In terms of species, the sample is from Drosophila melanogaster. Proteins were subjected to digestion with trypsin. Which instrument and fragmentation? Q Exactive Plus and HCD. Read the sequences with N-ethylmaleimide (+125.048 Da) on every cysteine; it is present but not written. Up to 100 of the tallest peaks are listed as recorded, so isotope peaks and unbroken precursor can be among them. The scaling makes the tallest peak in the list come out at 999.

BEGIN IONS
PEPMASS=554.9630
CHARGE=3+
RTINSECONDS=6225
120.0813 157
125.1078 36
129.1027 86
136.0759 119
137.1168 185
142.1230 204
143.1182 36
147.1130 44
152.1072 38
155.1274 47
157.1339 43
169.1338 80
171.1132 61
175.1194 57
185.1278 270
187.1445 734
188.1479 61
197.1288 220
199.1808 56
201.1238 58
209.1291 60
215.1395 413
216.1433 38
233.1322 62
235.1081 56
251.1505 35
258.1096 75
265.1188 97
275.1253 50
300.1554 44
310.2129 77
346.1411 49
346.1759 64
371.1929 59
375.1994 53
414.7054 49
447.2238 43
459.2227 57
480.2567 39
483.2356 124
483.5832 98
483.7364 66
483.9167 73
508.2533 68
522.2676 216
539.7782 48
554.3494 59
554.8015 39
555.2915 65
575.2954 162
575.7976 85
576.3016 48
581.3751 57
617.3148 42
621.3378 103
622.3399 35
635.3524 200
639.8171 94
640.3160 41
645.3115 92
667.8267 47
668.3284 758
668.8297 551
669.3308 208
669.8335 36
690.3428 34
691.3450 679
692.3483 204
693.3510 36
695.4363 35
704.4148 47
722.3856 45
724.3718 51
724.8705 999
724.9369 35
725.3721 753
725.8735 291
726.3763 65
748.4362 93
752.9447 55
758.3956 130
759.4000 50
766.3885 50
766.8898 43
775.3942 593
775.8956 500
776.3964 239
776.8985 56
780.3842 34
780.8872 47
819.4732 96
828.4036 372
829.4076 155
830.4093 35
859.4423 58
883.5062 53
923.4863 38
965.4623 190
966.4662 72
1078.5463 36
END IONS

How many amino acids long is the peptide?
Residue count: 14.

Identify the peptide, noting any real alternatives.
ITLGEALHHPFFDR[Label:13C(6)15N(4)], near certain

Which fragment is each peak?
724.8705 y_12²⁺; 668.3284 y_11²⁺; 725.3721 y_12²⁺ M+1; 187.1445 a_2; 691.3450 y_5; 775.3942 y_13²⁺; 668.8297 y_11²⁺ M+1; 775.8956 y_13²⁺ M+1; 215.1395 b_2; 828.4036 y_6; 725.8735 y_12²⁺ M+2; 185.1278 y_1; 776.3964 y_13²⁺ M+2; 197.1288 b_2-H2O; 669.3308 y_11²⁺ M+2; 692.3483 y_5 M+1; 965.4623 y_7; 575.2954 y_9²⁺; 120.0813 immonium F; 829.4076 y_6 M+1; 483.2356 y_7²⁺; 483.5832 y_12³⁺; 639.8171 y_10²⁺; 575.7976 y_9²⁺ M+1; 310.2129 b_3-H2O; 258.1096 internal GEA; 483.9167 y_12³⁺ M+1; 966.4662 y_7 M+1; 483.7364 y_7²⁺ M+1; 726.3763 y_12²⁺ M+3; 346.1759 y_5²⁺; 188.1479 a_2 M+1; 171.1132 internal LG; 371.1929 internal LGEA; 776.8985 y_13²⁺ M+3; 275.1253 internal HH; 766.3885 y_13-H2O²⁺; 414.7054 y_6²⁺; 539.7782 y_8²⁺; 576.3016 y_9²⁺ M+2; 300.1554 y_2; 766.8898 y_13-H2O²⁺ M+1; 447.2238 y_3; 640.3160 y_10²⁺ M+1; 216.1433 b_2 M+1; 143.1182 internal LG-CO; 669.8335 y_11²⁺ M+3; 1078.5463 y_8; 693.3510 y_5 M+2; 830.4093 y_6 M+2; 251.1505 internal LH